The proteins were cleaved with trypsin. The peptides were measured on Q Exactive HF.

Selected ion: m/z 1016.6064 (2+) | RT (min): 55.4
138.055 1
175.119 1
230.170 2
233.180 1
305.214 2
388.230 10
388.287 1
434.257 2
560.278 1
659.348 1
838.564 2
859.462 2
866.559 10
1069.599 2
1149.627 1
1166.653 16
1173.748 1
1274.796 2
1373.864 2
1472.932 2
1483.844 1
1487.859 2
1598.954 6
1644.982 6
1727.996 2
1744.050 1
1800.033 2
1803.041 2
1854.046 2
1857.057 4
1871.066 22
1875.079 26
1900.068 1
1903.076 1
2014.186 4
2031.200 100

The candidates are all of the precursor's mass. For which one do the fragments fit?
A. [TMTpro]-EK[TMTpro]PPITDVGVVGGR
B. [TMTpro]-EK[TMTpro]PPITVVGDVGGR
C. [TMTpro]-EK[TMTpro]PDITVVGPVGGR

The answer is B. Matched ions (b and y): 12 for A, 16 for B and 9 for C.

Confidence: 99%
Peak identities: 175.119 [y(1)+], 388.230 [y(4)+], 560.278 [y(6)+], 659.348 [y(7)+], 859.462 [y(9)+], 1069.599 [y(11)+], 1166.653 [y(12)+], 1598.954 [y(13)+], 434.257 [b(1)+], 866.559 [b(2)+], 1173.748 [b(5)+], 1274.796 [b(6)+], 1373.864 [b(7)+], 1472.932 [b(8)+], 1644.982 [b(10)+], 1744.050 [b(11)+], 1149.627 [y(12)-NH3+], 838.564 [a(2)+], 305.214 [whole tag]